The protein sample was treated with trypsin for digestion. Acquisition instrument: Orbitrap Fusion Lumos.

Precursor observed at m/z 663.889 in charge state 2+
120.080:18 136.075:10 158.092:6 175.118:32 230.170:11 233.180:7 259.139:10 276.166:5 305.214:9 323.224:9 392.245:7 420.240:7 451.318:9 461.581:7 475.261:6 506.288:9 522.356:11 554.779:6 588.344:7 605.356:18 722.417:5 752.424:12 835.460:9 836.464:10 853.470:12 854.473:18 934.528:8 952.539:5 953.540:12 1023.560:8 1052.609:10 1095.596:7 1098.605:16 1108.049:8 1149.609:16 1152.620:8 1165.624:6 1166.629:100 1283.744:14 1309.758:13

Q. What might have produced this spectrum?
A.
1. [+304.2071]-SNVFTVVTR [confident]

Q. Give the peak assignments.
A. 120.080 (immonium F); 158.092 (y(1)-NH3); 175.118 (y(1)); 259.139 (y(2)-NH3); 276.166 (y(2)); 305.214 (whole tag); 392.245 (b(1)); 506.288 (b(2)); 605.356 (b(3)); 722.417 (y(6)); 752.424 (b(4)); 835.460 (b(5)-H2O); 853.470 (b(5)); 934.528 (b(6)-H2O); 952.539 (b(6))